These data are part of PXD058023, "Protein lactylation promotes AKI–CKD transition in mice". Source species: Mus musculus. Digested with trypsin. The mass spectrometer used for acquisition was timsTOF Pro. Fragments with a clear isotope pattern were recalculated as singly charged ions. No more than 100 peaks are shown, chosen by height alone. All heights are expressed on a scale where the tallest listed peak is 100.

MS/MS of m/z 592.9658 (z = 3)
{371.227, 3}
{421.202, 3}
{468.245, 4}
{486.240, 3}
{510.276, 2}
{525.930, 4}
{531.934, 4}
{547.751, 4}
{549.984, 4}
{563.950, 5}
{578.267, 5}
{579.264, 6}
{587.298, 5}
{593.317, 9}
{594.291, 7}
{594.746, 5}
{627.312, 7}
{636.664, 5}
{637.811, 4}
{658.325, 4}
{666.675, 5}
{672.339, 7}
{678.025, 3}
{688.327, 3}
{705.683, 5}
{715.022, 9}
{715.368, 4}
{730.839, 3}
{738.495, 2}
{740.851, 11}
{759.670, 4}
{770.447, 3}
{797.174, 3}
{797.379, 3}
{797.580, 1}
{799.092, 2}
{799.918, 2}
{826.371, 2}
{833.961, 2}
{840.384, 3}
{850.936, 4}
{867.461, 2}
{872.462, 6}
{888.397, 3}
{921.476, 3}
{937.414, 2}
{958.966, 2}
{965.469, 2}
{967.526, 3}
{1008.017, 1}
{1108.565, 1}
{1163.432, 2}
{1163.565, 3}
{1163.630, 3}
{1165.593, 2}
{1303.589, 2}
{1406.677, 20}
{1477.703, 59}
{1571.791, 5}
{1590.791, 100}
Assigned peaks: y4 = 486.240, y5 +T = 587.298, y6 +A = 658.325, y10 = 1163.565, y12 +DQ = 1406.677, y13 +A = 1477.703, y14 +L = 1590.791, b4 = 371.227, y13-NH3++ = 730.839, b5-H2O = 468.245, b8-H2O = 867.461, b12-NH3++ = 637.811
Top candidate: SVLADQGK(+86.04)SFATSSHR
Est. probability: 40%
Observed mass: 1775.876 Da